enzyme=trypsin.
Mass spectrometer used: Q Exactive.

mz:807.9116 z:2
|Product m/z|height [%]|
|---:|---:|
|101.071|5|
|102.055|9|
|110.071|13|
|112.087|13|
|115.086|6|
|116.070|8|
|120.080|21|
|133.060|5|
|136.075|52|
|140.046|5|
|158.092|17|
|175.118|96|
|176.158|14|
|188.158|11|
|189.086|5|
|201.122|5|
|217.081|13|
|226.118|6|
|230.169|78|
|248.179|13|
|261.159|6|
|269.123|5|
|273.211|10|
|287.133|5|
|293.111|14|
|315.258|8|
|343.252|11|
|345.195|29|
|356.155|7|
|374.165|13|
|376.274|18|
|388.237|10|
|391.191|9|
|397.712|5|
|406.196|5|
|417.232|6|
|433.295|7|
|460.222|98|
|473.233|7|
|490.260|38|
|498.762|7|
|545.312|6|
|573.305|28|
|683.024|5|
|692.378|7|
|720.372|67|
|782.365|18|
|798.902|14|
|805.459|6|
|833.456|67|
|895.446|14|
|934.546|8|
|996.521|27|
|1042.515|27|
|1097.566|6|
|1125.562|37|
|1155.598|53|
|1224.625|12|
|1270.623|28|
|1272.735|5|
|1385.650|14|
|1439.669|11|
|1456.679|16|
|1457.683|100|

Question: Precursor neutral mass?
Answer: 1613.809 Da, from (m/z − 1.00728) × 2.

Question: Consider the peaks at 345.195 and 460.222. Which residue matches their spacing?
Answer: A residue mass of 115.027, that of aspartate (D), matches the observed gap of 115.027.

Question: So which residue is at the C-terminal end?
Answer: R (arginine).

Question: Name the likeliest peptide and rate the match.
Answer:
1) (tmt)-DDIFIYEVSER [0.99]

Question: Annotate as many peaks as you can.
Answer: {"E immonium": 102.055, "R-NH3 immonium": 112.087, "F immonium": 120.080, "Y immonium": 136.075, "y1-NH3": 158.092, "y1": 175.118, "int SE-CO": 189.086, "int SE": 217.081, "intact tag": 230.169, "int IF": 261.159, "y2-NH3": 287.133, "int YE": 293.111, "b1": 345.195, "y3-NH3": 374.165, "y3": 391.191, "int IYE": 406.196, "b2": 460.222, "y4-NH3": 473.233, "y4": 490.260, "a3": 545.312, "b3": 573.305, "a4": 692.378, "b4": 720.372, "y6": 782.365, "p-H2O²⁺": 798.902, "a5": 805.459, "b5": 833.456, "y7": 895.446, "b6": 996.521, "y8": 1042.515, "a7": 1097.566, "b7": 1125.562, "y9": 1155.598, "b8": 1224.625, "y10": 1270.623}

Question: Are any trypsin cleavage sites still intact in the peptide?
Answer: None present.